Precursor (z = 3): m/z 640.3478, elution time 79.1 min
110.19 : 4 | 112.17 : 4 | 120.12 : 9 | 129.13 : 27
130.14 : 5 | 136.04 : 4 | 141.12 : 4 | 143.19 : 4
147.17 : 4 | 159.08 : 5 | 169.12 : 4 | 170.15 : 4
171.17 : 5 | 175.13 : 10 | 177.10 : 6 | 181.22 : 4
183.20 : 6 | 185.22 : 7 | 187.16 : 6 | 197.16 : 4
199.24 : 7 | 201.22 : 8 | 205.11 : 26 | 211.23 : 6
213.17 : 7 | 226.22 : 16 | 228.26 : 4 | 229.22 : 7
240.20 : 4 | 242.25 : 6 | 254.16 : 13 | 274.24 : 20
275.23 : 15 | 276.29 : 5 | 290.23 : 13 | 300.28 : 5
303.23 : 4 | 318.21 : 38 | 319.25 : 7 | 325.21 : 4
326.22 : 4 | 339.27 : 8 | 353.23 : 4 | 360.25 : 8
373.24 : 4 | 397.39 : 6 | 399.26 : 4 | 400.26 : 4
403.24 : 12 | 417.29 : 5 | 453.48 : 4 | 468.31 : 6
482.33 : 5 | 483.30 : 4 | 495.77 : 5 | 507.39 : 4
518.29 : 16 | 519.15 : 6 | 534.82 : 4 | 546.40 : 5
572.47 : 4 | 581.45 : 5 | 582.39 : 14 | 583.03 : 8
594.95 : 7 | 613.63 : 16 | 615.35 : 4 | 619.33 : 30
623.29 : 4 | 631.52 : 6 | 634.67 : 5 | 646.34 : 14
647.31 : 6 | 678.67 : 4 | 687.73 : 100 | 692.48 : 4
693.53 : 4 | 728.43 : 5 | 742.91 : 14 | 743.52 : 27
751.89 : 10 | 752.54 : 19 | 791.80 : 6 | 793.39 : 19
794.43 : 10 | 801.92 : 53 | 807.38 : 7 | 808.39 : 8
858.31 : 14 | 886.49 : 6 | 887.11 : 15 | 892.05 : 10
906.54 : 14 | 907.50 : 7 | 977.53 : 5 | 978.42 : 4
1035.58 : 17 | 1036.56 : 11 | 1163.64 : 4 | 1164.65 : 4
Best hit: M(ox)GLVEPLKELFKDEVR
Conf.: confident, 99%
Mods: oxidation on M1
Calculated mass: 1918.0234 Da
Precursor mass error: -0.9 ppm
Bonds covered: 14 of 15
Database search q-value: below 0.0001
Measured neutral mass: 1918.022 Da
Residues the ladder does not order: P6-L7
Fragment annotation: 175.13 (y1); 274.24 (y2); 403.24 (y3); 518.29 (y4); 646.34 (y5); 793.39 (y6); 906.54 (y7); 1035.58 (y8); 1163.64 (y9); 582.39 (y9++); 687.73 (y11++); 751.89 (y12++); 801.92 (y13++); 858.31 (y14++); 886.49 (y15++); 205.11 (b2); 318.21 (b3); 417.29 (b4); 546.40 (b5); 507.39 (b9++); 742.91 (y12-H2O++); 399.26 (b4-H2O); 177.10 (a2); 290.23 (a3); 120.12 (immonium F); 519.15 (y4 isotope); 647.31 (y5 isotope); 794.43 (y6 isotope); 907.50 (y7 isotope); 1036.56 (y8 isotope)

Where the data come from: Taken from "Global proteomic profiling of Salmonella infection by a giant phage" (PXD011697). Cleavage enzyme: trypsin. Analysis was carried out on Orbitrap Fusion Lumos. Low-resolution MS/MS; allow 0.5 m/z on fragment masses.